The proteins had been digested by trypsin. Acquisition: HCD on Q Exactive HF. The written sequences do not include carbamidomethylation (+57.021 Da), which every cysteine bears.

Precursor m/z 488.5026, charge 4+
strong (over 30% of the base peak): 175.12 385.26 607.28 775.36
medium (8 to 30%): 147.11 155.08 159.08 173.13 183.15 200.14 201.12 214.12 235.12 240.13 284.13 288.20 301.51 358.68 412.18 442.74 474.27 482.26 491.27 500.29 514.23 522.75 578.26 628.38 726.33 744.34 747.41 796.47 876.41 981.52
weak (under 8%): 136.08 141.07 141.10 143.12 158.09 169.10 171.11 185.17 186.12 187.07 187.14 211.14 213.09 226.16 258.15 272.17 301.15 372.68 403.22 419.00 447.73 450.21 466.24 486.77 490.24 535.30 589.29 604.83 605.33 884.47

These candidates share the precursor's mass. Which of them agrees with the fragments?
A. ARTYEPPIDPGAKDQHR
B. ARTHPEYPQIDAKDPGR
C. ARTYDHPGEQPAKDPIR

ARTYDHPGEQPAKDPIR, option C. Per candidate, the matched b and y ions number 2 for A, 1 for B and 11 for C.

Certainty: almost certain
Identified fragments: Y immonium = 136.08; internal-PA-CO = 141.10; internal-PG = 155.08; y1-NH3 = 158.09; internal-GE-CO = 159.08; internal-PA = 169.10; y1 = 175.12; internal-PI-CO = 183.15; internal-GE = 187.07; internal-AK = 200.14; internal-PI = 211.14; internal-DP = 213.09; internal-HP = 235.12; internal-PGE = 284.13; y2 = 288.20; b6²⁺ = 372.68; y3 = 385.26; y11³⁺ = 403.22; b9²⁺ = 514.23; b10²⁺ = 578.26; b5 = 607.28; y5 = 628.38; b6-H2O = 726.33; b6 = 744.34; b14-NH3²⁺ = 775.36; y7 = 796.47